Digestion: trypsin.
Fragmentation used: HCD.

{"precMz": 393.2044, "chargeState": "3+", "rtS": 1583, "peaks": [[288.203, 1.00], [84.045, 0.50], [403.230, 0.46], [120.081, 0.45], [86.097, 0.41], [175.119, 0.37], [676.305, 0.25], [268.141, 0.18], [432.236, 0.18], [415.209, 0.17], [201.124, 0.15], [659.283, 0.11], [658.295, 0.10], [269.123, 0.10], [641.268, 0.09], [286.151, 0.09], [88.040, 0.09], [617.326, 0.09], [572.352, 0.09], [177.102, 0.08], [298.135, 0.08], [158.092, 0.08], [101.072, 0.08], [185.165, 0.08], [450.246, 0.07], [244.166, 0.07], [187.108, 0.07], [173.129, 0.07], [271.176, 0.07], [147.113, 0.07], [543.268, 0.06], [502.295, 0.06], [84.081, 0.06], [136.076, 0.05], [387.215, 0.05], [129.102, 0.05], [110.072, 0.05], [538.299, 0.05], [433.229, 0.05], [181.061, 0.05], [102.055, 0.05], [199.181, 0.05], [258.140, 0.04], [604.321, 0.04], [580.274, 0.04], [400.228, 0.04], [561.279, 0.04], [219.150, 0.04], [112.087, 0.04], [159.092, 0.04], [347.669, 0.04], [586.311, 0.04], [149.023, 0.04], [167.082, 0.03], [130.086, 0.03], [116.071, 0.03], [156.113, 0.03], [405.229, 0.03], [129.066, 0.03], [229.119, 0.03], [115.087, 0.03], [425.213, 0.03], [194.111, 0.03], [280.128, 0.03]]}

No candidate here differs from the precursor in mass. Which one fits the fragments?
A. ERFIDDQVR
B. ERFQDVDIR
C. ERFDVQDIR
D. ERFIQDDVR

Candidate B.

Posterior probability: 0.99
Peak assignments: [(84.05, "imm. E-H2O"), (86.10, "imm. L/I"), (88.04, "imm. D"), (101.07, "imm. Q"), (102.06, "a(1)"), (112.09, "imm. R-NH3"), (120.08, "imm. F"), (158.09, "y(1)-NH3"), (175.12, "y(1)"), (201.12, "internal DI-CO"), (229.12, "internal DI"), (268.14, "b(2)-H2O"), (269.12, "b(2)-NH3"), (271.18, "y(2)-NH3"), (286.15, "b(2)"), (288.20, "y(2)"), (403.23, "y(3)"), (405.23, "a(3)"), (415.21, "b(3)-H2O"), (432.24, "internal RFQ"), (502.30, "y(4)"), (543.27, "b(4)-H2O"), (561.28, "b(4)"), (617.33, "y(5)"), (658.30, "b(5)-H2O"), (659.28, "b(5)-NH3"), (676.31, "b(5)")]